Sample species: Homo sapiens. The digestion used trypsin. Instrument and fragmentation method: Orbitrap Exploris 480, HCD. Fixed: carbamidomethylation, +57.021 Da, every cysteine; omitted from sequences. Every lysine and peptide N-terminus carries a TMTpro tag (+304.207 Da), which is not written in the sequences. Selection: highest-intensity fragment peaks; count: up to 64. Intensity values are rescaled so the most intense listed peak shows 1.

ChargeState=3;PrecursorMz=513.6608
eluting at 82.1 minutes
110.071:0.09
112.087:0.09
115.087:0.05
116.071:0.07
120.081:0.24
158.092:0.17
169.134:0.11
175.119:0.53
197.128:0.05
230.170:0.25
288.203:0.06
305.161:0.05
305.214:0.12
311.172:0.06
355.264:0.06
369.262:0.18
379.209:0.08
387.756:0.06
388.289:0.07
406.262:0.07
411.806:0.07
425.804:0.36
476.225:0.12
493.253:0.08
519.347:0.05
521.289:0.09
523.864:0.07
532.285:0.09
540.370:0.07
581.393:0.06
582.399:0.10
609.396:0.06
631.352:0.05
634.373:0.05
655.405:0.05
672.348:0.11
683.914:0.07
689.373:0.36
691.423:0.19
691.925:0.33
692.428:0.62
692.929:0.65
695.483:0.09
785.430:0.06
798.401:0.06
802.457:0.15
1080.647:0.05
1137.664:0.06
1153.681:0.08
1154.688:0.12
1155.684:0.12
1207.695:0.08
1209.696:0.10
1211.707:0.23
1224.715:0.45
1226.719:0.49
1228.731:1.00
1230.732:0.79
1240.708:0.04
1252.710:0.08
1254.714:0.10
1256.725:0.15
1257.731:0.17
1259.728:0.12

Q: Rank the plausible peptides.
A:
1) KLPVNGFR (confidence 0.99)

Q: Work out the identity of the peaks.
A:
immonium R-17	112.087
immonium F	120.081
y1-17	158.092
y1	175.119
y2-17	305.161
tag ion	305.214
int PVN	311.172
b1^2	369.262
y3	379.209
b2^2	425.804
y4-17	476.225
y4	493.253
b4^2	523.864
b6^2	609.396
y6-17	672.348
y6	689.373
y7-17	785.430
y7	802.457

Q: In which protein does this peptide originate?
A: DNA topoisomerase 2-beta (TOP2B, Q02880), residues 282 to 289.

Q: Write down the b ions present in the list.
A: b1, b2, b4 and b6.